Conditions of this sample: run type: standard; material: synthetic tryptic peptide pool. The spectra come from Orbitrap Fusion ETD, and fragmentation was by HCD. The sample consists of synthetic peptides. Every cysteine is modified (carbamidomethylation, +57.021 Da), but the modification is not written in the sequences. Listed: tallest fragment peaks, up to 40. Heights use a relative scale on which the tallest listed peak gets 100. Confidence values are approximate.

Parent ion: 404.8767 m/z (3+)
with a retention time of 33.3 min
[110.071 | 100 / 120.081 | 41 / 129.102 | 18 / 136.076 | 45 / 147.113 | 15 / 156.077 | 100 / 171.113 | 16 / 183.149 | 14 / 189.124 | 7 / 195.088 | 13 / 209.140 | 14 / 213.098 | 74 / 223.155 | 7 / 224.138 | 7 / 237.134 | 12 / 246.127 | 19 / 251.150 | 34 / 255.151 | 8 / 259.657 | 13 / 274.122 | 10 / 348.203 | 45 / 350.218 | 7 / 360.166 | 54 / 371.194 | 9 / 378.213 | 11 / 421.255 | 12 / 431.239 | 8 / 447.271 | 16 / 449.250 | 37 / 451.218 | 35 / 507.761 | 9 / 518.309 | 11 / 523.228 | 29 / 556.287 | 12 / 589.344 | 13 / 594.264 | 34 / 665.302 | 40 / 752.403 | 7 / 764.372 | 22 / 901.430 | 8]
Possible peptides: {"TPLHVAAYFGH": "99%"}
Formula: C58H81N15O14 | Theoretical neutral mass: 1211.6087 Da | Error: -0.4 ppm | Matched intensity: 87% | Backbone bonds with an ion: 10 of 10 | Order taken from the database: none
Fragment assignments:
[110.071 | 100 (H immonium) / 120.081 | 41 (F immonium) / 129.102 | 18 (unknown) / 136.076 | 45 (Y immonium) / 147.113 | 15 (unknown) / 156.077 | 100 (y1) / 171.113 | 16 (a2) / 183.149 | 14 (unknown) / 189.124 | 7 (unknown) / 195.088 | 13 (y2-H2O) / 209.140 | 14 (int HV-CO) / 213.098 | 74 (y2) / 223.155 | 7 (int LH-CO) / 224.138 | 7 (unknown) / 237.134 | 12 (int HV) / 246.127 | 19 (unknown) / 251.150 | 34 (int LH) / 255.151 | 8 (unknown) / 259.657 | 13 (unknown) / 274.122 | 10 (unknown) / 348.203 | 45 (int PLH) / 350.218 | 7 (int LHV) / 360.166 | 54 (y3) / 371.194 | 9 (y10^3) / 378.213 | 11 (unknown) / 421.255 | 12 (a4) / 431.239 | 8 (b4-H2O) / 447.271 | 16 (int PLHV) / 449.250 | 37 (b4) / 451.218 | 35 (y8^2) / 507.761 | 9 (y9^2) / 518.309 | 11 (int PLHVA) / 523.228 | 29 (y4) / 556.287 | 12 (y10^2) / 589.344 | 13 (int PLHVAA) / 594.264 | 34 (y5) / 665.302 | 40 (y6) / 752.403 | 7 (unknown) / 764.372 | 22 (y7) / 901.430 | 8 (y8)]